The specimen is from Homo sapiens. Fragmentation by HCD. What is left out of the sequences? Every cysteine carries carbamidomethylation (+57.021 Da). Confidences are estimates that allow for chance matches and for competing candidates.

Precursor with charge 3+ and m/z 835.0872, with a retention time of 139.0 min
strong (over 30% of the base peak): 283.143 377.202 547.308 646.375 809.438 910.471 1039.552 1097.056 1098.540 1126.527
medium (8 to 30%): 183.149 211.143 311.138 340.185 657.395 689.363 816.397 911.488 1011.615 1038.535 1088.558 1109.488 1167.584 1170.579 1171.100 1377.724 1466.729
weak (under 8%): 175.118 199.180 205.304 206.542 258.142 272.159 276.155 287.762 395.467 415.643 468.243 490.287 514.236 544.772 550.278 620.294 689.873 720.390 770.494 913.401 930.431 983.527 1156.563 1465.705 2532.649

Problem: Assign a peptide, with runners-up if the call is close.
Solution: YFDNSFRPVPLEQTYVGITEK
Posterior probability: 0.99

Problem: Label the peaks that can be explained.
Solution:
mz,ion
183.149,internal PL-CO
211.143,internal PL
258.142,y(2)-H2O
272.159,internal GIT
276.155,y(2)
283.143,a(2)
311.138,b(2)
340.185,internal PLE
377.202,y(3)
468.243,internal PLEQ
490.287,y(4)
514.236,b(8)++
547.308,y(5)
646.375,y(6)
689.363,y(12)++
809.438,y(7)
910.471,y(8)
1038.535,y(9)
1039.552,y(18)++
1088.558,y(19)-NH3++
1097.056,y(19)++
1098.540,a(9)
1109.488,b(9)-NH3
1126.527,b(9)
1167.584,y(10)
1170.579,y(20)++
1377.724,y(12)
1465.705,b(12)

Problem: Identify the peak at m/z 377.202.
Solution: The m/z 377.202 peak is y(3), meaning the last 3 residues (TEK), charge 1+.

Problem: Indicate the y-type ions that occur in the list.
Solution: y2, y3, y4, y5, y6, y7, y8, y9, y10, y12, y18, y19 and y20.